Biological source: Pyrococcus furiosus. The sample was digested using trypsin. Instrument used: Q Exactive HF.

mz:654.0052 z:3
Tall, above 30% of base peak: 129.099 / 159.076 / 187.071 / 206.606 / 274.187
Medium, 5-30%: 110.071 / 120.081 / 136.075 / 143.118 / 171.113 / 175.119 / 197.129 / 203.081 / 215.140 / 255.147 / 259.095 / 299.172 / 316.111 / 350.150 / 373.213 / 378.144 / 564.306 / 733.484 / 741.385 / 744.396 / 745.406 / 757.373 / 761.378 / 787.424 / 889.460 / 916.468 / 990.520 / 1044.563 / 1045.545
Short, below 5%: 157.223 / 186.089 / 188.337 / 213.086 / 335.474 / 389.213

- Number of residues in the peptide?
  The peptide has 17 residues.

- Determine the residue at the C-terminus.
  Arginine, symbol R.

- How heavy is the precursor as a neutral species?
  Multiplying (m/z − 1.00728) by 3 gives a neutral mass of 1958.994 Da.

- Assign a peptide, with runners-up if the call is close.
  LGQLEDM(+15.99)IKEGEIVDVR [99%]

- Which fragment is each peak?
  - a2, 143.118
- b2, 171.113
- y1, 175.119
- y2, 274.187
- b3, 299.172
- internal EGE, 316.111
- y3, 389.213
- y7, 787.424
- y8, 916.468
- y9, 1044.563

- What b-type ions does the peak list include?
  b2 and b3.

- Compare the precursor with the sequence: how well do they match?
  Theoretical m/z 654.0067; mass error -2.3 ppm.